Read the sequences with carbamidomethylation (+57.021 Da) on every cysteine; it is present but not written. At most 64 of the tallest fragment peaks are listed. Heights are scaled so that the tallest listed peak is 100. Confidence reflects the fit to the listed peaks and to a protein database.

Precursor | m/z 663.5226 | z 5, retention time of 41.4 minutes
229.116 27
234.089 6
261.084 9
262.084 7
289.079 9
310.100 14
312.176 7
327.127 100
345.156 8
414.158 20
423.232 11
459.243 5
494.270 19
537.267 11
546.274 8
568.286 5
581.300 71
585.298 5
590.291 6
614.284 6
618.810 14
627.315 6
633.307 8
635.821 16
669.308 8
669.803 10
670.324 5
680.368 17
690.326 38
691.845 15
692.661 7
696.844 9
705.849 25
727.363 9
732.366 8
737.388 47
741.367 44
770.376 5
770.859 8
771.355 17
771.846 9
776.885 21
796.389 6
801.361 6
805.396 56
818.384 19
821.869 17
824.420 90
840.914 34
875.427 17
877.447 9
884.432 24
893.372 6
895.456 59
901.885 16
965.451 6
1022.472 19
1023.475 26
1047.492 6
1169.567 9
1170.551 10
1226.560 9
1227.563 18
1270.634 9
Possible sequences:
1. ADVVPKTAENFRALCTGEQGFGFQGSSFHR [0.90]
Modifications: only the fixed ones | Chemical formula: C145H217N43O45S | Calculated monoisotopic mass: 3312.5734 Da | Explained intensity: 12% | Bond coverage: 9 of 29 | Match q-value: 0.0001 | Taxon: Phaeodactylum tricornutum | Order not shown by the fragments: A1-Q19, G20-F21, H29-R30
Identified fragments:
229.116 27 n/a
234.089 6 n/a
261.084 9 n/a
262.084 7 n/a
289.079 9 n/a
310.100 14 n/a
312.176 7 y2
327.127 100 n/a
345.156 8 n/a
414.158 20 n/a
423.232 11 n/a
459.243 5 y3
494.270 19 n/a
537.267 11 n/a
546.274 8 y4
568.286 5 n/a
581.300 71 n/a
585.298 5 n/a
590.291 6 n/a
614.284 6 n/a
618.810 14 n/a
627.315 6 n/a
633.307 8 y5
635.821 16 n/a
669.308 8 n/a
669.803 10 n/a
670.324 5 n/a
680.368 17 n/a
690.326 38 y6
691.845 15 b13-NH3++
692.661 7 n/a
696.844 9 n/a
705.849 25 n/a
727.363 9 n/a
732.366 8 n/a
737.388 47 n/a
741.367 44 n/a
770.376 5 n/a
770.859 8 n/a
771.355 17 n/a
771.846 9 n/a
776.885 21 n/a
796.389 6 n/a
801.361 6 y7-NH3
805.396 56 n/a
818.384 19 y7
821.869 17 n/a
824.420 90 n/a
840.914 34 n/a
875.427 17 n/a
877.447 9 n/a
884.432 24 n/a
893.372 6 n/a
895.456 59 n/a
901.885 16 n/a
965.451 6 y8
1022.472 19 y9
1023.475 26 n/a
1047.492 6 n/a
1169.567 9 n/a
1170.551 10 n/a
1226.560 9 y11
1227.563 18 n/a
1270.634 9 n/a

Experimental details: Sample origin: Phaeodactylum tricornutum. Recorded for this sample: material: cells. The protease here was trypsin. For these measurements the instrument was Q Exactive Plus.